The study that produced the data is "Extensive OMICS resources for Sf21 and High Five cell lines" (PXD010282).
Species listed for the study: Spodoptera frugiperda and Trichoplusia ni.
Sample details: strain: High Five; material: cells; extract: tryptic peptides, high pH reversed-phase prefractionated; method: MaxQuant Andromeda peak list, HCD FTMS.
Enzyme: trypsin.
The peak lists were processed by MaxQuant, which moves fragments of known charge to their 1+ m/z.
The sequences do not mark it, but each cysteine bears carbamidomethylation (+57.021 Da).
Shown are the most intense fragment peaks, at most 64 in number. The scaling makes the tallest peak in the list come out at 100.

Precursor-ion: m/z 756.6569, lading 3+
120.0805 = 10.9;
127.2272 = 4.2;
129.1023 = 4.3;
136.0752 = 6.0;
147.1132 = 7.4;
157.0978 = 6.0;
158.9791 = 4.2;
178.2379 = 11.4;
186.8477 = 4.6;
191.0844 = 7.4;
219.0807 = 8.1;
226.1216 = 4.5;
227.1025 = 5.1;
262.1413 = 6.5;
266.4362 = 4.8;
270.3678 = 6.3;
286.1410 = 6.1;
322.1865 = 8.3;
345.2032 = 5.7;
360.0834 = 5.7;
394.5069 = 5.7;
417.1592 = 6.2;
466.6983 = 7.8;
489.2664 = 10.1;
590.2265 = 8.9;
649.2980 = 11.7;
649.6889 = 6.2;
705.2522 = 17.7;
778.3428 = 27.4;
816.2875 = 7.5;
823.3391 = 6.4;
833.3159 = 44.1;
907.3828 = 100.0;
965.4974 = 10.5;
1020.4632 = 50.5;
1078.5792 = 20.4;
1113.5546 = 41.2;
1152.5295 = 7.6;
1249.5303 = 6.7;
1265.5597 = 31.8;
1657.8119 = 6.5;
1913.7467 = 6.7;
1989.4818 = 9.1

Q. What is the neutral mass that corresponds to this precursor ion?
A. It comes to 2266.949 Da, via (m/z − 1.00728) × 3.

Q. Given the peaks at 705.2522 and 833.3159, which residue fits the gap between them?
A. The spacing comes out at 128.0637. That corresponds to glutamine (Q), residue mass 128.0586.

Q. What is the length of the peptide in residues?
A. Number of residues: 21.

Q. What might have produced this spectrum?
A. M(ox)AGENADQVANMIEECGGIDK (0.99)

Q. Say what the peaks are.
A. [(129.1023, "y1-18"), (147.1132, "y1"), (191.0844, "a2"), (219.0807, "b2"), (262.1413, "y2"), (286.1410, "int GID"), (489.2664, "y5"), (590.2265, "b6"), (649.2980, "y6"), (705.2522, "b7"), (778.3428, "y7"), (816.2875, "b8-17"), (833.3159, "b8"), (907.3828, "y8"), (1020.4632, "y9"), (1265.5597, "y11")]

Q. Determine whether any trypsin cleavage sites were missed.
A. None present.

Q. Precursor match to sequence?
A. Compared with the calculated m/z (756.6574), the error amounts to -0.7 ppm.

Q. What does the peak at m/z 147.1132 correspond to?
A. You are looking at y1 at m/z 147.1132, which corresponds to the last residue (K), charge 1+.